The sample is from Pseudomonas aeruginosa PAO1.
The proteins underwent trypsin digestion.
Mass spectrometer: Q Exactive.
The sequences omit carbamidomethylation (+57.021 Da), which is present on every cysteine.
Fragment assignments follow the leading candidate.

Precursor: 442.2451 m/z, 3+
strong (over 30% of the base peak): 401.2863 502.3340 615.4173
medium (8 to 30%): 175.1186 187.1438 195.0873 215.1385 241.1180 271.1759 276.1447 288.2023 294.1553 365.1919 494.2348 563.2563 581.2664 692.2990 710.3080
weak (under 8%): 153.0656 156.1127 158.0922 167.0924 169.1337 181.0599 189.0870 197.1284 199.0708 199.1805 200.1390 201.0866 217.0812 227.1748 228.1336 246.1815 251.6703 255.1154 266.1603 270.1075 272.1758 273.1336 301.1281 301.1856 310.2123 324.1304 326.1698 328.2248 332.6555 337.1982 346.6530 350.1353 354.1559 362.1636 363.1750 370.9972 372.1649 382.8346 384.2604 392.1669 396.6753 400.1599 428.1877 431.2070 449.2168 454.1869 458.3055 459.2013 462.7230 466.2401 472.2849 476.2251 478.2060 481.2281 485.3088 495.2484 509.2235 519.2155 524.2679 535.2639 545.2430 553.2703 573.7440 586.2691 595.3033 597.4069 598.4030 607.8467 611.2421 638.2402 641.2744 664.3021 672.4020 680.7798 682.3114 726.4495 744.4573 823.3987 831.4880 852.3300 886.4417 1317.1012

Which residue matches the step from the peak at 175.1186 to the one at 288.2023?
A residue mass of 113.0841, that of leucine or isoleucine (L/I), matches the observed gap of 113.0837.

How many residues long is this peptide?
Length: 12 residues.

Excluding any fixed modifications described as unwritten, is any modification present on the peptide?
No.

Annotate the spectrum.
502.33 is y4, 615.42 is y5, 401.29 is y3, 710.31 is b7, 175.12 is y1, 288.20 is y2, 494.23 is b5, 294.16 is b3, 195.09 is b2, 365.19 is b4, 187.14 is IT-CO internal, 563.26 is b6-H2O, 692.30 is b7-H2O, 271.18 is y2-NH3, 276.14 is b3-H2O, 215.14 is IT internal, 581.27 is b6, 682.31 is a7, 199.07 is ES-H2O internal, 217.08 is ES internal, 744.46 is y6, 726.45 is y6-H2O, 466.24 is a5, 197.13 is IT-H2O internal, 158.09 is y1-NH3, 201.09 is AE internal, 476.23 is b5-H2O, 167.09 is a2, 310.21 is ITI-H2O internal, 831.49 is y7, 553.27 is a6, 384.26 is y3-NH3, 597.41 is y5-H2O, 485.31 is y4-NH3, 346.65 is b7-H2O++, 266.16 is a3, 189.09 is ES-CO internal, 228.13 is GVA internal, 199.18 is II-CO internal, 251.67 is y4++, 823.40 is b8, 337.20 is a4, 328.22 is ITI internal, 462.72 is b9++, 227.17 is II internal

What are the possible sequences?
HGVAESEITIIR
How sure: firm, 99%
Other possibilities: none close